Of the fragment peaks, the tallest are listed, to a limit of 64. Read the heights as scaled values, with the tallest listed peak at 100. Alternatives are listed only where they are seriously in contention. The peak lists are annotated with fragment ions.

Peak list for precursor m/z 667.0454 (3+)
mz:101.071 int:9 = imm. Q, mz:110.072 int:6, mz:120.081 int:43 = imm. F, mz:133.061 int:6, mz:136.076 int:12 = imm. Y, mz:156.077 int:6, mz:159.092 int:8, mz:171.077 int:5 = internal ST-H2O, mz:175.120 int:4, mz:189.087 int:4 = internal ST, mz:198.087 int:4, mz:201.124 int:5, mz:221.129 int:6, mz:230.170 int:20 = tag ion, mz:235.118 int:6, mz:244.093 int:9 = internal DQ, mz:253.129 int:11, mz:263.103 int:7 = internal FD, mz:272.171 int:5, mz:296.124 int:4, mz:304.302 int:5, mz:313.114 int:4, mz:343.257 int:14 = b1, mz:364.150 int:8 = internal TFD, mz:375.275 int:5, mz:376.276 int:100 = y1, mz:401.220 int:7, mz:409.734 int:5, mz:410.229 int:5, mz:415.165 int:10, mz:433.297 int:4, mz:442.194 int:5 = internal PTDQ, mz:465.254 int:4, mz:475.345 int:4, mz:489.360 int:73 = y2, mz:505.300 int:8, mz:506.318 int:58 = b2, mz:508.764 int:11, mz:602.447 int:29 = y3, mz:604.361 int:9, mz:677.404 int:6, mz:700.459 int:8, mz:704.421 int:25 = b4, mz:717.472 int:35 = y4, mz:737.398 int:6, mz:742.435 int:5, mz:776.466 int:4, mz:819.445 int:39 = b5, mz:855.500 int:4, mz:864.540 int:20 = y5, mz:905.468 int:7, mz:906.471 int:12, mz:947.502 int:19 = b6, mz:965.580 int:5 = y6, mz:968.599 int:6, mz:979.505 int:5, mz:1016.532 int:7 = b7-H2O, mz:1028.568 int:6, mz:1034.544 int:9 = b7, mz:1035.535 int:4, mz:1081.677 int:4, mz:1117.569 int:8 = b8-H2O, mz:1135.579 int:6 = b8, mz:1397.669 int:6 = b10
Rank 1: [TMT6plex]-LYPTDQSTFDLLK[TMT6plex] (very high)
PTMs: a TMT 6/10/11-plex tag on the N-terminus and a TMT 6/10/11-plex tag on K13
Intensity explained: 71%
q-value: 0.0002
Order not shown by the fragments: P3-T4

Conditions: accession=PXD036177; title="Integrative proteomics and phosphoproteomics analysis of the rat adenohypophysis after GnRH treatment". The sample comes from Rattus norvegicus. Adenohypophysis lysed in 8 M urea, reduced, alkylated, trypsin digested, TMT labelled, high-pH reverse-phase fractionated, IMAC phosphopeptide enrichment; EASY-nLC 1200 nanoLC coupled to Q Exactive HF-X, DDA, MaxQuant. Sample details: material: adenohypophysis; multiplexed conditions: negative control and GnRH (gonadorelin) treated. Digest: trypsin. Peptide fragmentation: HCD.